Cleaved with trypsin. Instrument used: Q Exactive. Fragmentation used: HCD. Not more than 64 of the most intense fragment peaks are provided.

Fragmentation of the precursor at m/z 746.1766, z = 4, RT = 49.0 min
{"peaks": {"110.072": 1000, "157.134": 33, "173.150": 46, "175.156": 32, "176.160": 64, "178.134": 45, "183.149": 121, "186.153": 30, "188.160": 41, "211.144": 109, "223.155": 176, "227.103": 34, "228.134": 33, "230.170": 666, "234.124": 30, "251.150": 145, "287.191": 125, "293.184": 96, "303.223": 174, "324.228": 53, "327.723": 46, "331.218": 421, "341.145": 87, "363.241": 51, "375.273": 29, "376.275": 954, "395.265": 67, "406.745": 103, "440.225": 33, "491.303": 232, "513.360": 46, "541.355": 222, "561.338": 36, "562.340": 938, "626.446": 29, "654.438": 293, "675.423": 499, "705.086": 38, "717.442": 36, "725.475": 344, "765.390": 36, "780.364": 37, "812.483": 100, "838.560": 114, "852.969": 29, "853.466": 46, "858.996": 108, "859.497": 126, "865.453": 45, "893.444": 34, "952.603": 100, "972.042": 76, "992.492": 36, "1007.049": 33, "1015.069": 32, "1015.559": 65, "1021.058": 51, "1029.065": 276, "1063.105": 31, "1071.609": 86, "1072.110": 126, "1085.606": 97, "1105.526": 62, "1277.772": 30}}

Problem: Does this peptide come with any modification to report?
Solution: Yes, list a TMT 6/10/11-plex tag on the N-terminus and a TMT 6/10/11-plex tag on K23.

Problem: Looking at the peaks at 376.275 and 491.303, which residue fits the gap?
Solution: The interval measures 115.028 and matches aspartate (D), residue mass 115.027.

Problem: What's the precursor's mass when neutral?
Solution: 2980.677 Da = 4 × (m/z − 1.00728).

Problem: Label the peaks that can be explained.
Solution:
| m/z | ion |
|---|---|
| 376.28 | y1 |
| 491.30 | y2 |
| 562.34 | y3 |
| 675.42 | y4 |
| 812.48 | y5 |
| 406.75 | y5++ |
| 852.97 | y13++ |
| 331.22 | b1 |
| 541.36 | b3 |
| 654.44 | b4 |
| 725.48 | b5 |
| 838.56 | b6 |
| 952.60 | b7 |
| 1277.77 | b10 |
| 717.44 | b11++ |
| 859.00 | b14++ |
| 972.04 | b16++ |
| 1029.07 | b17++ |
| 1085.61 | b18++ |
| 303.22 | a1 |
| 513.36 | a3 |
| 626.45 | a4 |
| 183.15 | PI-CO internal |
| 211.14 | PI internal |
| 223.16 | LH-CO internal |
| 227.10 | EP internal |
| 228.13 | IN internal |
| 251.15 | LH internal |
| 324.23 | PIL internal |
| 341.15 | PEN internal |
| 395.27 | PILA internal |
| 440.23 | RPGE internal |
| 110.07 | Imm-H |
| 230.17 | whole tag |
| 853.47 | y13++ iso1 |
| 859.50 | b14++ iso1 |

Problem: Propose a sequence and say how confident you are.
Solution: [+229.1629]-TPILAINPIDRPGEPENLHIADK[+229.1629], confident, 99%

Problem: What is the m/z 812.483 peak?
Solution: At m/z 812.483: y5, corresponding to the last 5 residues (HIADK), charge 1+.

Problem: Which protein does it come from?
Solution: Titin (Ttn, A2ASS6), residues 19879 to 19901.